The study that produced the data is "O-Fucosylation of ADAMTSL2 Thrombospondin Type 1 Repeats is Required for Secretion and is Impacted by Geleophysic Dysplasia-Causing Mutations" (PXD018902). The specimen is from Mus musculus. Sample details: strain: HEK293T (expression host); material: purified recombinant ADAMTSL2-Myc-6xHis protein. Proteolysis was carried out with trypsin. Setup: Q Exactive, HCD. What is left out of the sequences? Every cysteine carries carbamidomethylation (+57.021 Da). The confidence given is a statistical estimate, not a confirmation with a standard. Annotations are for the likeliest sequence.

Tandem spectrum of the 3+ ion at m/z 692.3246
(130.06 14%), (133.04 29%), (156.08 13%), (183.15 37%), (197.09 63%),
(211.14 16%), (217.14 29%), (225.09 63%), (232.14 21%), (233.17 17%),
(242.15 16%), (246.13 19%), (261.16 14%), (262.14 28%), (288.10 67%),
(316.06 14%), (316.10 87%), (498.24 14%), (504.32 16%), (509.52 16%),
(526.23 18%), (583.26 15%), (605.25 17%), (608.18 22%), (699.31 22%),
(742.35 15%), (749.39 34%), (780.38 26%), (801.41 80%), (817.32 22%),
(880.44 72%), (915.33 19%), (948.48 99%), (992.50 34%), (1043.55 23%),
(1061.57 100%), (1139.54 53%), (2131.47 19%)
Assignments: {"262.14": "y2 +DK", "801.41": "y7", "948.48": "y8 +F", "1061.57": "y9 +L", "880.44": "y16²⁺", "316.10": "b2 +[+26.0157]-CE", "526.23": "b4 +PI", "583.26": "b5 +G", "915.33": "b8 +CDG", "1043.55": "y9-H2O", "288.10": "a2", "183.15": "int PI-CO", "211.14": "int PI", "233.17": "int LF-CO", "261.16": "int LF", "133.04": "C(cam) immonium"}
Suggested sequence: [+26.0157]-CEPIGCDGVLFSTHTLDK
Conf.: 40%
Other candidates: none
Measured neutral mass: 2073.952 Da